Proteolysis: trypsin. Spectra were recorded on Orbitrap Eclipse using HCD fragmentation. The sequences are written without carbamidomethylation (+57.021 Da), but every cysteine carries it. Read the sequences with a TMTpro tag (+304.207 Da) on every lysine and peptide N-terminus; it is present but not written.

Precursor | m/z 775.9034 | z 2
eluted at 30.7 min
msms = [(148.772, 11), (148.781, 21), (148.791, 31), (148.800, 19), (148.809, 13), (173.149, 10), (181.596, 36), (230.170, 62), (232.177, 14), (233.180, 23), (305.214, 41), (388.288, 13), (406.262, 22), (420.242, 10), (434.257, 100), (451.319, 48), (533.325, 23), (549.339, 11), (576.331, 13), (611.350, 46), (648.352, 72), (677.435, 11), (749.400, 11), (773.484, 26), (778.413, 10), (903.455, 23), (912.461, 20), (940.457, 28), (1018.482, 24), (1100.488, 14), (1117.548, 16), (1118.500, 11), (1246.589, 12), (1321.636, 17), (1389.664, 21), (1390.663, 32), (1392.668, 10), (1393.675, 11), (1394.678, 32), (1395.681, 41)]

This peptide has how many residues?
7 residues in total.

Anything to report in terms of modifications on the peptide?
No.

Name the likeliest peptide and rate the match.
EVDEYCK
Assignment confidence: 0.98

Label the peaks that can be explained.
ion	m/z
b1	434.257
b3	648.352
y1	451.319
y2	611.350
intact tag	305.214
b5	940.457
y5	1018.482
b2	533.325
y4	903.455
a1	406.262
a5	912.461
y6	1117.548
b6	1100.488

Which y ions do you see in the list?
y1, y2, y4, y5 and y6.

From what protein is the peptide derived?
Sorbitol dehydrogenase (Sord, Q64442), residues 101 to 107.